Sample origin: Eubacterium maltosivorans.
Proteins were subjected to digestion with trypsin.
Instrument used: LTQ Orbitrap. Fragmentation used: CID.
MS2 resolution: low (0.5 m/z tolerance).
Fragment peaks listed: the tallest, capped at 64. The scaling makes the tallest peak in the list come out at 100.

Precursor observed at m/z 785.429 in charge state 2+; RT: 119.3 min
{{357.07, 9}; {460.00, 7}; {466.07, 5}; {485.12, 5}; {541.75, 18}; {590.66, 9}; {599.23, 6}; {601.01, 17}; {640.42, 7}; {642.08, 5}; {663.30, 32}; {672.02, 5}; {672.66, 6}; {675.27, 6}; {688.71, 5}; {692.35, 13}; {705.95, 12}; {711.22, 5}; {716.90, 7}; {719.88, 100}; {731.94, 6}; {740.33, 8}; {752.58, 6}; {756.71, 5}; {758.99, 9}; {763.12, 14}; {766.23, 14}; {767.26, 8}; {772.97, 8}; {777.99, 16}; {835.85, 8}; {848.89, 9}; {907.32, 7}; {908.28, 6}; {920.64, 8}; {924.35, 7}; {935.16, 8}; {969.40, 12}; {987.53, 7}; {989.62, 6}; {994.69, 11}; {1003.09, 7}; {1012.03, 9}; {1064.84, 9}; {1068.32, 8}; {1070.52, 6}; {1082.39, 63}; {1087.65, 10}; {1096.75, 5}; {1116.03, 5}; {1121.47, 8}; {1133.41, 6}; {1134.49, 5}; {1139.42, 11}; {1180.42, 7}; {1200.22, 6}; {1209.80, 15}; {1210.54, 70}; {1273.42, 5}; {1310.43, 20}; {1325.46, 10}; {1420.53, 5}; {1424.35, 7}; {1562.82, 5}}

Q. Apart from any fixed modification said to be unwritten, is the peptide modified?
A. No reportable modification.

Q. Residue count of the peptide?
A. Peptide length = 15 residues.

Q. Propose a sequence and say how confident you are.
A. GIQDNIEKAIGADIL
Match confidence: 95%

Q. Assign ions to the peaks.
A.
b10++	541.75
y6	601.01
b13++	663.30
b14++	719.88
y14++	756.71
b9	969.40
b10	1082.39
b11-H2O	1121.47
b11	1139.42
b12	1210.54
b13	1325.46
b14-H2O	1420.53

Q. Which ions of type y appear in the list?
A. y6 and y14.

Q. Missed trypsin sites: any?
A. Total missed: 1 (after K8).

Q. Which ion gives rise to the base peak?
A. The peak at m/z 719.88 comes from b14++, that is, the first 14 residues (GIQDNIEKAIGADI), charge 2+.

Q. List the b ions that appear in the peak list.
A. b9, b10, b11, b12, b13 and b14.